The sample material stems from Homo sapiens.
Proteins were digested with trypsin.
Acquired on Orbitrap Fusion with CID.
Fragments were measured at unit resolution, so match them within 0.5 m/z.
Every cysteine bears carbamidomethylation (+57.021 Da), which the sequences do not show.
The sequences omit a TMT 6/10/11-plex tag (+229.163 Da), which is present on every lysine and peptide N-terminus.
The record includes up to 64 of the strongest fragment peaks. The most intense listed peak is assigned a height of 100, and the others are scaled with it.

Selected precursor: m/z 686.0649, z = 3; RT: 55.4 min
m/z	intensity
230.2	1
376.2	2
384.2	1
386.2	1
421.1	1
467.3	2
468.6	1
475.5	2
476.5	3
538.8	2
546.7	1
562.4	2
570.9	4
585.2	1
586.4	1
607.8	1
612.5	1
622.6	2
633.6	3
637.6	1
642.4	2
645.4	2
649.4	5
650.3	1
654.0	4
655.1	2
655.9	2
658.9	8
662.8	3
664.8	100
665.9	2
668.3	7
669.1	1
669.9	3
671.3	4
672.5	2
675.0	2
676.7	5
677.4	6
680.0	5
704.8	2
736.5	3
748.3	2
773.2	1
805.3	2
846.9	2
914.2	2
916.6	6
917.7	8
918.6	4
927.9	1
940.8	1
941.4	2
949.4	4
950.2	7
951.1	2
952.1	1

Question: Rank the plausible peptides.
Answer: AM[Oxidation]HTPKPAVSGEK (99%)

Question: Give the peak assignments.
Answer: 570.9 b6^2+, 649.4 y4, 650.3 y4 isotope, 668.3 b4-18, 669.1 b4-18 isotope, 736.5 y10^2+, 916.6 y7